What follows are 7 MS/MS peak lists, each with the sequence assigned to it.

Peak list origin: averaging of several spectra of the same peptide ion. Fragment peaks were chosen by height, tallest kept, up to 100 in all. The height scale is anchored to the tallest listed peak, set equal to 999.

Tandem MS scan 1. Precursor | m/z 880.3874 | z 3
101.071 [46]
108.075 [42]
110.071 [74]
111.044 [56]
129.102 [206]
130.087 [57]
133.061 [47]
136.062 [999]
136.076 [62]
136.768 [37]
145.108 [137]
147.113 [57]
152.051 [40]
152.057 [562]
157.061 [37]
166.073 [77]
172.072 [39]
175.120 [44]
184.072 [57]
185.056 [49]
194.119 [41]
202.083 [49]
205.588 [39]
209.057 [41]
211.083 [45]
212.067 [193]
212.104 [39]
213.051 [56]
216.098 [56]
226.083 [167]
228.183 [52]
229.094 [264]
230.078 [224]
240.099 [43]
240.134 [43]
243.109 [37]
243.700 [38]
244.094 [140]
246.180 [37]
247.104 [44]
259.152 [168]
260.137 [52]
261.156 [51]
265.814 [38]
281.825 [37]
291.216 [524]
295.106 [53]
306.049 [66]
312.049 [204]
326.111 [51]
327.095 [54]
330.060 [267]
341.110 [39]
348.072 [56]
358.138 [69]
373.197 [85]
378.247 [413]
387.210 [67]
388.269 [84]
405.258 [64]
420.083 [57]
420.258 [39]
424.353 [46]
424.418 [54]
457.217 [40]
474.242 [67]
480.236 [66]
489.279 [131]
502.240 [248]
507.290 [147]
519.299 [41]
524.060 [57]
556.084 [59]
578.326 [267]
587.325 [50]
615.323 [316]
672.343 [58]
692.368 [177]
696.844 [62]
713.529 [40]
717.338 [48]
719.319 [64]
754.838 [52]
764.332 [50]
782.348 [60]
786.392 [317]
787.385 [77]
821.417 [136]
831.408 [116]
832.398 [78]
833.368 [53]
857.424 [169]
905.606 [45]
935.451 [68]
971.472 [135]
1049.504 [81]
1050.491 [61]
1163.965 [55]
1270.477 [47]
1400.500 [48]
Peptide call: [iTRAQ4plex]-NNELGNANDNNEM[Oxidation]NNENAESK[iTRAQ4plex] (99%)
Peak assignments:
291.216  y1
378.247  y2
786.392  b6
615.323  b4
578.326  y4
502.240  b3
692.368  y5
857.424  b7
259.152  b1
507.290  y3
145.108  whole tag
821.417  y6
971.472  b8
489.279  y3-H2O
373.197  b2
1049.504  y8
787.385  b6 isotope
358.138  int(NNE)
935.451  y7
474.242  a3
1050.491  y8 isotope
672.343  b5
587.325  a4
243.109  int(GNA)

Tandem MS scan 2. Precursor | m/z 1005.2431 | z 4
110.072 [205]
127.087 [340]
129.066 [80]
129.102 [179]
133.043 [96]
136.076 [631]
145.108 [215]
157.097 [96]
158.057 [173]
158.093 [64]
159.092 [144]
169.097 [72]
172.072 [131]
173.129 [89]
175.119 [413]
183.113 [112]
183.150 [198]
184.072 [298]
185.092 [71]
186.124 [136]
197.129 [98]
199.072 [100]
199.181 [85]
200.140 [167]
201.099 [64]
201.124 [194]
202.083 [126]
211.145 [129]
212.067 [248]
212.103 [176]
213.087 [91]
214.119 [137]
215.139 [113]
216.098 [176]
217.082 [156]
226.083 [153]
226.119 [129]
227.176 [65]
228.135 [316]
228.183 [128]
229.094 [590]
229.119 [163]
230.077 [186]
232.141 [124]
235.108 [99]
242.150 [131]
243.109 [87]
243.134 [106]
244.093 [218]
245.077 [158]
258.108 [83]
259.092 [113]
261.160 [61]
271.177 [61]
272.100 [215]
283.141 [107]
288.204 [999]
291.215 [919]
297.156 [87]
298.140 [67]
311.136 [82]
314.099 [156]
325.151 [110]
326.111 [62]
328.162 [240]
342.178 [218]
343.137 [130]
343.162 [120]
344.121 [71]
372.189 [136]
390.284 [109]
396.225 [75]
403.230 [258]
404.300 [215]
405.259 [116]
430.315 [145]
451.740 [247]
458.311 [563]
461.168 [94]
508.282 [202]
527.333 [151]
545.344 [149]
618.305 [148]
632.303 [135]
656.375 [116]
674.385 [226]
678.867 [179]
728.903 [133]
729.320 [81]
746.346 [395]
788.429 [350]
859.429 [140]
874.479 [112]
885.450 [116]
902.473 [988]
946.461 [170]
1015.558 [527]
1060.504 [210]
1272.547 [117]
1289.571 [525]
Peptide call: [iTRAQ4plex]-SLISENNIINNVIDESFLQNNNVGGDNSINNDDIR (90%)
Peak assignments:
288.204  y2
902.473  b7
458.311  b3
1015.558  b8
1289.571  y12
175.119  y1
746.346  y6
788.429  b6
403.230  y3
328.162  int(NNV)
674.385  b5
342.178  int(NNI)
145.108  whole tag
1060.504  y9
230.077  int(GGD)
946.461  y8
527.333  b4-H2O
545.344  b4
430.315  a3
859.429  y7
214.119  int(VGG)
632.303  y5
343.137  int(NNN)
232.141  b1
1272.547  y12-NH3
656.375  b5-H2O
885.450  b7-NH3
874.479  a7
729.320  y6-NH3
344.121  int(NND)
158.093  y1-NH3
271.177  y2-NH3

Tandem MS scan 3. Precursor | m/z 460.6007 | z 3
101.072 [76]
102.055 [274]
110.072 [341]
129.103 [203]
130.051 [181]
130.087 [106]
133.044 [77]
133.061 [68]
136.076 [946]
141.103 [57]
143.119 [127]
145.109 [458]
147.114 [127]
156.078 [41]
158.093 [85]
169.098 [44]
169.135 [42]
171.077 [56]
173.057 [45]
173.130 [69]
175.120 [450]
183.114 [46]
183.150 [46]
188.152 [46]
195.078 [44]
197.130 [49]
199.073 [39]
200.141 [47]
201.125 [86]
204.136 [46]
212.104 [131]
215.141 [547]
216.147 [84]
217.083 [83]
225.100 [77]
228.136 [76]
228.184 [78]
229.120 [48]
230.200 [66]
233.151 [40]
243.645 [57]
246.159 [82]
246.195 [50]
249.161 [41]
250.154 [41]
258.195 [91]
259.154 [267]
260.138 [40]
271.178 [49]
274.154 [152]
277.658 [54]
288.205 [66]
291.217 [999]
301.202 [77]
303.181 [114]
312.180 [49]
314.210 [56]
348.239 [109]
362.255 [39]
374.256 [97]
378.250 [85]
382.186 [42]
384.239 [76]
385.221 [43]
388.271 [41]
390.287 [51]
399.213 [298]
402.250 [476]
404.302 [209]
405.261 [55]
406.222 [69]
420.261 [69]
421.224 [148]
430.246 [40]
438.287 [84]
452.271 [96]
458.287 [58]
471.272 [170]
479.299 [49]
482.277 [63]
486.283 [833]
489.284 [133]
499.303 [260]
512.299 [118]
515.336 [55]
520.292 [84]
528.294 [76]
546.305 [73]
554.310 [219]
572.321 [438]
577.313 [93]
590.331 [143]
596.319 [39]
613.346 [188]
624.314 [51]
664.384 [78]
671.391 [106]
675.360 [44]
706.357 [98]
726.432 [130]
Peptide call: [iTRAQ4plex]-NLNPAINPNIR (99%)
Peak assignments:
486.283  b3
402.250  y3
145.109  whole tag
175.120  y1
259.154  b1
499.303  y4
613.346  y5
726.432  y6
158.093  y1-NH3
384.239  y3-H2O
288.205  y2
482.277  y4-NH3
458.287  a3
271.178  y2-NH3
385.221  y3-NH3
250.154  y4++
596.319  y5-NH3

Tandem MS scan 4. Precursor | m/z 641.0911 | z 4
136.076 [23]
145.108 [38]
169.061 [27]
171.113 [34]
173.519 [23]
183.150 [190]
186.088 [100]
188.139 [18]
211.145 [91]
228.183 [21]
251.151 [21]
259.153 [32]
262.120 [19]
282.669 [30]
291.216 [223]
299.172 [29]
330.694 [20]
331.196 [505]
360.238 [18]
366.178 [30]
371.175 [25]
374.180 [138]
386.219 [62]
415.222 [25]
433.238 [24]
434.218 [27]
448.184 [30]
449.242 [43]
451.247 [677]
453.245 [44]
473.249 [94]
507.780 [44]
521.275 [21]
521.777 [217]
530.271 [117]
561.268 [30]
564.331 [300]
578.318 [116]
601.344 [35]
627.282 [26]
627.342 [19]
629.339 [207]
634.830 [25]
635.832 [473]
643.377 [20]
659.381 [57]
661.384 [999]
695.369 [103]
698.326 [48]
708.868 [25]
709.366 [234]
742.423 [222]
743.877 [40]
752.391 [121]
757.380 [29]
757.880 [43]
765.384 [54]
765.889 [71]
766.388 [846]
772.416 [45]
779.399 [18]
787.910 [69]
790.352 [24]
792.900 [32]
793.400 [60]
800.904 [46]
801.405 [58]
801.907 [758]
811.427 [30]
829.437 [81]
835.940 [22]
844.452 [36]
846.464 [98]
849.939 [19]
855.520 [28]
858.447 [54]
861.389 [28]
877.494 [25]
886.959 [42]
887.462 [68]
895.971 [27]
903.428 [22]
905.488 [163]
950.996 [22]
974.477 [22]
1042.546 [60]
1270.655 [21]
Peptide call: [iTRAQ4plex]-NDVGVLYHLDFNALGQPLC[Carbamidomethyl]K[iTRAQ4plex] (99%)
Peak assignments:
661.384  y4
766.388  b12++
801.907  b13++
451.247  y2
331.196  y4++
635.832  b10++
564.331  y3
709.366  b11++
291.216  y1
742.423  b6
521.777  b8++
629.339  b5
183.150  int(PL-CO)
905.488  b7
374.180  b2
530.271  b4
578.318  b9++
186.088  int(NA)
846.464  y6
473.249  b3
211.145  int(PL)
829.437  y6-NH3
887.462  b15++ isotope
793.400  b13-NH3++
1042.546  b8
858.447  b14++
772.416  y5-NH3
757.880  b12-NH3++
886.959  b15++
145.108  whole tag
601.344  a5
171.113  int(LG)
792.900  b13-H2O++
259.153  b1
282.669  y3++
366.178  int(HLD)
448.184  int(DFNA)
299.172  int(NAL)
757.380  b12-H2O++
434.218  y2-NH3
371.175  int(PLC[Carbamidomethyl])
415.222  y6-NH3++
877.494  a7
433.238  y2-H2O
136.076  imm(Y)
950.996  b16++
1270.655  b10
251.151  int(HL)
643.377  y4-H2O
262.120  int(FN)
849.939  b14-NH3++

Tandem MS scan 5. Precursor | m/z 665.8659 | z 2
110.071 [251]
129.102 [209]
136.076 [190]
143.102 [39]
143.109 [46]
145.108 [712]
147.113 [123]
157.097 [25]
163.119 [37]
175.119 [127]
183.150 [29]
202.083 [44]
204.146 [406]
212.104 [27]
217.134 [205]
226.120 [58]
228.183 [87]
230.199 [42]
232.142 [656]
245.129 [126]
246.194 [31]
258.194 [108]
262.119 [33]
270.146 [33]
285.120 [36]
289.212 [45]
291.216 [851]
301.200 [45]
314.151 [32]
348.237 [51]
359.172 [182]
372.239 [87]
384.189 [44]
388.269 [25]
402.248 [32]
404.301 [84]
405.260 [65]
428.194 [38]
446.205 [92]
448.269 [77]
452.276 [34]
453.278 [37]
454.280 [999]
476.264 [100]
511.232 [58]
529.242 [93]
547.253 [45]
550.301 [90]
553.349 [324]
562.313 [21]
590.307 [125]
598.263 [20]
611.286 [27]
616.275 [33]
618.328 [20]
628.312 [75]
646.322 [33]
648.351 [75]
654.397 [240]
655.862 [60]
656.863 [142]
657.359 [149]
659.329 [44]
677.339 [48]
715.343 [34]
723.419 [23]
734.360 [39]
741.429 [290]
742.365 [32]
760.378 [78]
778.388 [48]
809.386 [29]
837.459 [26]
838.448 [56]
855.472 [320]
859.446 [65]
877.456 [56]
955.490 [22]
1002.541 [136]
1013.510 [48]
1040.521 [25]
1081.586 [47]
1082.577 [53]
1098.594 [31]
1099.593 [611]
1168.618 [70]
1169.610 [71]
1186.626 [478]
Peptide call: [iTRAQ4plex]-SPFNSTVYK[iTRAQ4plex] (99%)
Peak assignments:
454.280  y2
291.216  y1
145.108  whole tag
232.142  b1
1099.593  y8
204.146  a1
553.349  y3
855.472  y6
741.429  y5
654.397  y4
217.134  int(PF-CO)
136.076  imm(Y)
359.172  int(PFN)
657.359  precursor-NH3++
656.863  precursor-H2O++
1002.541  y7
245.129  int(PF)
590.307  b4
476.264  b3
446.205  int(PFNS)
550.301  y8++
760.378  b6-H2O
448.269  a3
859.446  b7-H2O
838.448  y6-NH3
877.456  b7
1082.577  y8-NH3
677.339  b5
778.388  b6
1081.586  y8-H2O
547.253  int(PFNST)
301.200  a2
202.083  int(NS)
659.329  b5-H2O
646.322  int(PFNSTV)
262.119  int(FN)
837.459  y6-H2O
1040.521  b8
723.419  y5-H2O
562.313  a4

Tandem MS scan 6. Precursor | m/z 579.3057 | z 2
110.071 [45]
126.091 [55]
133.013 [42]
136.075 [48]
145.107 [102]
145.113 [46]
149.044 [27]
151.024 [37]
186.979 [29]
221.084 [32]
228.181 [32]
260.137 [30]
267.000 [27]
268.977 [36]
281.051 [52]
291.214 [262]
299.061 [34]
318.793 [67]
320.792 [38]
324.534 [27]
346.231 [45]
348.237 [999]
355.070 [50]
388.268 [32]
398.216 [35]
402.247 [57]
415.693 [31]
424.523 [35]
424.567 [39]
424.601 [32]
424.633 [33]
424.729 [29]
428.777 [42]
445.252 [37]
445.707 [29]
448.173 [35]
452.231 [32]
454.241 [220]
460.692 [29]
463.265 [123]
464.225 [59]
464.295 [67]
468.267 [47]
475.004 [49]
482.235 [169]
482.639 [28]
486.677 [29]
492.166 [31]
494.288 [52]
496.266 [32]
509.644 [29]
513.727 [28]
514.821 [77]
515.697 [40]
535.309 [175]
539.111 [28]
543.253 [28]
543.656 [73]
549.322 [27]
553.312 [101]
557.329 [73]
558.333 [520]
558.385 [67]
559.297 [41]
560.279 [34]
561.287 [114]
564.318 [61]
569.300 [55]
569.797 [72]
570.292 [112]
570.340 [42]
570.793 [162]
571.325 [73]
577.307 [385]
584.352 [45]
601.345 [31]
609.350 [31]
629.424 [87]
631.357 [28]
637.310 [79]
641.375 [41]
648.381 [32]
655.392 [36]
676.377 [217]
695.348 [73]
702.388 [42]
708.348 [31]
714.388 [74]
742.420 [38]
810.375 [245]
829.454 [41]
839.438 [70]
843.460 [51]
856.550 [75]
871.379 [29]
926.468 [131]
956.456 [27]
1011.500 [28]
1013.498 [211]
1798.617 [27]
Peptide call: [iTRAQ4plex]-SSYVNDGK[iTRAQ4plex] (99%)
Peak assignments:
348.237  y2
577.307  y4
291.214  y1
810.375  b6
454.241  a3
676.377  y5
482.235  b3
570.793  precursor-NH3++
926.468  y7
463.265  y3
145.107  whole tag
695.348  b5
839.438  y6
464.225  b3-H2O
136.075  imm(Y)
559.297  y4-H2O
445.252  y3-H2O
560.279  y4-NH3

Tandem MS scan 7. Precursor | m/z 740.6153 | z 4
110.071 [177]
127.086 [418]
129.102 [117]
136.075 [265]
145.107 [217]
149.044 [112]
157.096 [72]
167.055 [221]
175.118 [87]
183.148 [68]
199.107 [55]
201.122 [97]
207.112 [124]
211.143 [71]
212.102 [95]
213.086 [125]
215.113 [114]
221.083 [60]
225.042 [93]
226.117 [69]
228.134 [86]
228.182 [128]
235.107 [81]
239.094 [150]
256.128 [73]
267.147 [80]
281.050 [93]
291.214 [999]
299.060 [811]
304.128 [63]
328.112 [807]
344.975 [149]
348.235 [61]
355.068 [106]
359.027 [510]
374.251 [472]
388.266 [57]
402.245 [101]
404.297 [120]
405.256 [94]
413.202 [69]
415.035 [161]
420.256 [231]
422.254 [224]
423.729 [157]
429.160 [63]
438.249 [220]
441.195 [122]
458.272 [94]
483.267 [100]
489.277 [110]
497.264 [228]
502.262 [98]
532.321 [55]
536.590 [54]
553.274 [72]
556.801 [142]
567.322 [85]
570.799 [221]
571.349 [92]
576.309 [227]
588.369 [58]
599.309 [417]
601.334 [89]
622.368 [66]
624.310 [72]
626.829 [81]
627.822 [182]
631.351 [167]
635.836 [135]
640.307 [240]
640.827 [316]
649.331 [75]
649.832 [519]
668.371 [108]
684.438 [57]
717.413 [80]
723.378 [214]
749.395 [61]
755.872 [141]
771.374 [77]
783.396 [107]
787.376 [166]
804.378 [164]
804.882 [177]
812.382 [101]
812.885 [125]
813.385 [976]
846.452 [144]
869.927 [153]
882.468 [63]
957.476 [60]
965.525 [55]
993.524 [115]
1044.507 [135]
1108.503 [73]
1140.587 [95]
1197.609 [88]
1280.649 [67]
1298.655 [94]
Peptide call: [iTRAQ4plex]-NGK[iTRAQ4plex]EEFFGTPDDLISSFFSDM[Oxidation]K[iTRAQ4plex] (99%)
Peak assignments:
291.214  y1
813.385  b12++
328.112  int(PDD)
649.832  b9++
374.251  y2-CH4SO
599.309  b8++
640.827  b9-H2O++
640.307  y4
497.264  b6++
576.309  y4-CH4SO
570.799  b7++
438.249  y2
145.107  whole tag
723.378  y5-CH4SO
804.882  b12-H2O++ isotope
787.376  y5
804.378  b12-H2O++
423.729  b5++
869.927  b13++
846.452  b5
755.872  b11++
1044.507  y8-CH4SO
441.195  int(PDDL)
993.524  b6
489.277  y3-CH4SO
1140.587  b7
1298.655  b9
1197.609  b8
717.413  b4
1108.503  y8
256.128  int(GTP)
553.274  y3
1280.649  b9-H2O
429.160  int(TPDD)
957.476  y7-CH4SO
588.369  b3
965.525  a6

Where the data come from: The sample was taken from Plasmodium falciparum. Frag. method: HCD.